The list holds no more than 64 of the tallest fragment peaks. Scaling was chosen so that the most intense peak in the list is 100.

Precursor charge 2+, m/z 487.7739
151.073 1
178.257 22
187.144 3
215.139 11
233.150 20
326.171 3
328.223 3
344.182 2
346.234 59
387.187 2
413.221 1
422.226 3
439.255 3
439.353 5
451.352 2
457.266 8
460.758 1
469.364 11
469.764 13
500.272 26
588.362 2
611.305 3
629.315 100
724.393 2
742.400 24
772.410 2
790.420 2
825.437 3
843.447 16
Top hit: ALSDLEITL
Estimated confidence: 99%
Also possible: n/a
Modified residues: none | Chemical formula: C43H75N9O16 | Theoretical neutral mass: 973.5332 Da | Precursor mass error: +0.1 ppm | Share of listed intensity explained: 81% | Cleavages seen: 6 of 8 | Protein match: Fermitin family homolog 2 (FERMT2, Q96AC1) | Species: Homo sapiens | Measured neutral mass: 973.533 Da
Peak labels: 233.15 (y2); 346.23 (y3); 588.36 (y5); 790.42 (y7); 387.19 (b4); 500.27 (b5); 629.32 (b6); 742.40 (b7); 843.45 (b8); 215.14 (y2-H2O); 328.22 (y3-H2O); 457.27 (y4-H2O); 772.41 (y7-H2O); 611.31 (b6-H2O); 724.39 (b7-H2O); 825.44 (b8-H2O); 326.17 (internal EIT-H2O); 344.18 (internal EIT)

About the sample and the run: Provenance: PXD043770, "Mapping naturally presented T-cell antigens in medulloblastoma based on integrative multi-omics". This one is from Homo sapiens. Sample conditions: material: brain tumor tissue; clinical group: medulloblastoma; extract: HLA class I immunoprecipitation (W6/32). The samples were not digested with a protease. Fragmentation by CID; spectra measured on Orbitrap Fusion Lumos.